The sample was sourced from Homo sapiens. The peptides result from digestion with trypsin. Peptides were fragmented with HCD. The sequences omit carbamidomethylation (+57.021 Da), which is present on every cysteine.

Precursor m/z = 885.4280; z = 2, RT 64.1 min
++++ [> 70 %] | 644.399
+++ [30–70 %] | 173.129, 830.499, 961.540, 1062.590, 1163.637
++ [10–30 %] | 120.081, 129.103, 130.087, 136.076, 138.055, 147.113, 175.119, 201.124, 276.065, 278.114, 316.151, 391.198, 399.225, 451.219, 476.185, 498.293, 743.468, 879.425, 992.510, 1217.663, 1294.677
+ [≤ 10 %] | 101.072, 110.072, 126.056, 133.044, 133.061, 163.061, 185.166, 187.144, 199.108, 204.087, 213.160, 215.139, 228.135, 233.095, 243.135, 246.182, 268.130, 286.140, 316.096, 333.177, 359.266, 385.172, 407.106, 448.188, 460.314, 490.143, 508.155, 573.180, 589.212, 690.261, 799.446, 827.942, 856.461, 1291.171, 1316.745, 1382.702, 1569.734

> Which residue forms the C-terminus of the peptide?
That is lysine (K).

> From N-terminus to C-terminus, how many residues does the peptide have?
16 residues.

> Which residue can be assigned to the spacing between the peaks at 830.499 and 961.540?
Measured gap 131.041 versus residue mass 131.040: a match to methionine (M).

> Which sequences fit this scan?
TVDCMTTMSVPSTLVK
ID confidence: 0.99

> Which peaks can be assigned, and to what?
129.103: y1-H2O
130.087: y1-NH3
133.044: imm. C(cam)
147.113: y1
173.129: a2
185.166: internal-LV-CO
187.144: internal-TL-CO
201.124: b2
213.160: internal-LV
215.139: internal-TL
233.095: internal-MT
246.182: y2
268.130: internal-PST-H2O
276.065: internal-DC
286.140: internal-PST
316.151: b3
359.266: y3
399.225: internal-PSTL
407.106: internal-DCM
448.188: a4
460.314: y4
476.185: b4
498.293: internal-PSTLV
508.155: internal-DCMT
589.212: b5-H2O
644.399: y6
690.261: b6-H2O
743.468: y7
830.499: y8
961.540: y9
1062.590: y10
1163.637: y11
1294.677: y12
1569.734: y14

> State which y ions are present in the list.
y1, y2, y3, y4, y6, y7, y8, y9, y10, y11, y12 and y14.

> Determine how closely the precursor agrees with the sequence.
By calculation the m/z is 885.4277, which means an error of +0.3 ppm.

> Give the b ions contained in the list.
b2, b3 and b4.